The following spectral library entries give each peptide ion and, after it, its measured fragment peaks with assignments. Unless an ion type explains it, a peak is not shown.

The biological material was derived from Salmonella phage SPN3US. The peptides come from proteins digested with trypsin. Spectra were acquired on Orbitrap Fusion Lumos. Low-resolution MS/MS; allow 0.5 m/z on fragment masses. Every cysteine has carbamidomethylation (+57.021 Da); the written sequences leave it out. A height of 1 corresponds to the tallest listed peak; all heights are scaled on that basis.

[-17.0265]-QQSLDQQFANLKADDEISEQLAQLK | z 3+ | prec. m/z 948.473
(120.19 0.27) <Imm-F>
(129.12 0.76) <y1-H2O>
(147.08 0.35) <y1>
(240.11 0.56) <b2>
(242.18 0.26) <y2-H2O>
(260.24 0.36) <y2>
(299.17 0.24) <a3>
(309.07 0.43) <b3-H2O>
(327.11 1.00) <b3>
(370.17 0.28) <y3-H2O>
(388.25 0.31) <y3>
(422.16 0.26) <b4-H2O>
(440.20 0.47) <b4>
(459.23 0.45) <y4>
(555.21 0.43) <b5>
(683.26 0.25) <b6>
(777.31 0.22) <b14-NH3++ or b14-H2O++>
(794.43 0.33) <y14++>
(908.18 0.23) <y16++ or b16++>
(916.52 0.79) <y8>
(917.37 0.59) <y8 isotope>
Certainty: 99%

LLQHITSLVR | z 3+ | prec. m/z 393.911
(110.05 0.51) <Imm-H>
(175.11 0.51) <y1>
(199.17 0.47) <a2>
(274.20 0.10) <y2>
(338.17 0.12) <b3-NH3>
(387.18 0.13) <y3>
(413.20 0.44) <y7++>
(464.26 0.11) <a4>
(474.28 0.36) <y4>
(575.27 1.00) <y5>
(576.31 0.17) <y5 isotope>
(688.35 0.75) <y6>
(689.36 0.13) <y6 isotope>
(825.41 0.34) <y7>
Certainty: 98%

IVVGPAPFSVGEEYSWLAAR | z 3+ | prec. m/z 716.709
(120.09 0.52) <Imm-F>
(136.07 1.00) <Imm-Y>
(157.11 0.18) <y1-H2O>
(159.13 0.35) <Imm-W>
(175.19 0.37) <y1>
(185.18 0.89) <a2>
(213.19 0.67) <b2>
(246.22 0.31) <y2>
(299.16 0.43) <y3-H2O>
(317.18 0.50) <y3>
(413.16 0.23) <y4-NH3>
(430.24 0.39) <y4>
(537.26 0.23) <b6>
(616.32 0.36) <y5>
(617.26 0.19) <y5 isotope>
(703.34 0.68) <y6>
(860.33 0.18) <b16++>
(866.34 0.52) <y7>
(995.36 0.28) <y8>
(1181.37 0.30) <y10>
Certainty: 99%